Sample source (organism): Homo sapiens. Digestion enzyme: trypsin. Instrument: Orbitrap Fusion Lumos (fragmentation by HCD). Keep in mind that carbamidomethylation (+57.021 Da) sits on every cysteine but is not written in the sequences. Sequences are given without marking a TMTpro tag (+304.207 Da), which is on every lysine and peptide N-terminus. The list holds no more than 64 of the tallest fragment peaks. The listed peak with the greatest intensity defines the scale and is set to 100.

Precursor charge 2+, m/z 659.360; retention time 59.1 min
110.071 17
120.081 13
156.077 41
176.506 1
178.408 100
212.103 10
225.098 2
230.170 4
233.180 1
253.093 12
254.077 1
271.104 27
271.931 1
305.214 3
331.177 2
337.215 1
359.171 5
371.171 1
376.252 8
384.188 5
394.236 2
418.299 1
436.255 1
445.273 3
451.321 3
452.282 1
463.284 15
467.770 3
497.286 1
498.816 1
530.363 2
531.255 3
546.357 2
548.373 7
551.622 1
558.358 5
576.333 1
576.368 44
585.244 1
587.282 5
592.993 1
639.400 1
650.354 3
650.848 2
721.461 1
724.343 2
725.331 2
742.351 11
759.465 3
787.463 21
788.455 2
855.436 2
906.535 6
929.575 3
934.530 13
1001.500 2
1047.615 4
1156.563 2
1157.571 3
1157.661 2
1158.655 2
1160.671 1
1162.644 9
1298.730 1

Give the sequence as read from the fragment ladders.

Charge 2+ and m/z 659.360 put the neutral mass of the precursor at 1316.705 Da.

The y series goes from the C-terminus, and its starting value is water plus a proton (19.018):
y1 156.077: +137.059 = H
y2 271.104: +115.027 = D
y3 384.188: +113.084 = L/I
y4 531.255: +147.067 = F
y6 742.351: +211.096 = possibly N + P
y7 855.436: +113.085 = L/I
Intact peptide (MH+) less the final y ion: 462.28 = possibly A + S, or G + T, after taking off the terminal +304.21

Start at 1.007 (a proton) and follow the b series from the N-terminus:
b1 376.252: +375.245 = A with the terminal +304.21
b2 463.284: +87.032 = S
b3 576.368: +113.084 = L/I
b5 787.463: +211.095 = possibly N + P
b6 934.530: +147.067 = F
b7 1047.615: +113.085 = L/I
b8 1162.644: +115.029 = D
Interval from the last b ion to the full peptide (MH+ less H2O): 137.06 = H

Combined: ASL(211.095 Da)FLDH. These steps give only the mass of each gap. Mass does not tell L from I, so L stands for either.

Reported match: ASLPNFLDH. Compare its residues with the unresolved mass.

211.095 Da is PN, whose residues add up to 211.096.
Whole peptide: calculated 1316.705 Da, measured 1316.705.

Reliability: 99%
Fragment ions: y1 156.077; y2 271.104; y3 384.188; y4 531.255; y6 742.351; y7 855.436; b1 376.252; b2 463.284; b3 576.368; b5 787.463; b6 934.530; b7 1047.615; b8 1162.644; y2-H2O 253.093; y6-H2O 724.343; y6-NH3 725.331; b2-H2O 445.273; b3-H2O 558.358; a3 548.373; a5 759.465; a6 906.535; prec-H2O²⁺ 650.354; prec-NH3²⁺ 650.848; PN internal 212.103; PNF internal 359.171; PNFLD internal 587.282; imm. H 110.071; imm. F 120.081; tag ion 305.214